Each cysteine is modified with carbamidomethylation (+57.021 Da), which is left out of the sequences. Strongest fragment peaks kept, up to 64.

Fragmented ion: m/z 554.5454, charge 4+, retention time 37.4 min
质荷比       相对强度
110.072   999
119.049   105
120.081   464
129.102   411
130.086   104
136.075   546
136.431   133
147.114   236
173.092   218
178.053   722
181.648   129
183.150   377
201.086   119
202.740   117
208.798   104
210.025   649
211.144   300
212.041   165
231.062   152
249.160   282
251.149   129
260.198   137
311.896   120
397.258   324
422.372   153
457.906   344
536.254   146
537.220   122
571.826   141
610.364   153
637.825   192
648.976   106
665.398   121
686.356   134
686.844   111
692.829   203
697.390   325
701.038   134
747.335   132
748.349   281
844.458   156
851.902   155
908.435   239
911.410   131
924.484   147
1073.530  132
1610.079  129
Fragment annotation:
- 147.114: y1
- 260.198: y2
- 397.258: y3
- 610.364: y5
- 697.390: y6
- 844.458: y7
- 1073.530: y9
- 571.826: b10²⁺
- 686.356: b12²⁺
- 457.906: b12³⁺
- 129.102: y1-H2O
- 130.086: y1-NH3
- 851.902: b15-NH3²⁺
- 110.072: immonium H
- 120.081: immonium F
Best candidate: PPIVNKENLHNDFSNVHLK
Probability: 90%
Formula: C99H155N29O29
Calculated monoisotopic mass: 2214.1546 Da
Precursor mass error: -0.9 ppm
Matched intensity: 39%
Precursor neutral mass: 2214.152 Da
Order not fixed by the main ion series: P1-H10, N11-D12, N15-V16

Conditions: Enzymatic digestion was performed using trypsin. Precursors were fragmented using HCD; instrument: Q Exactive.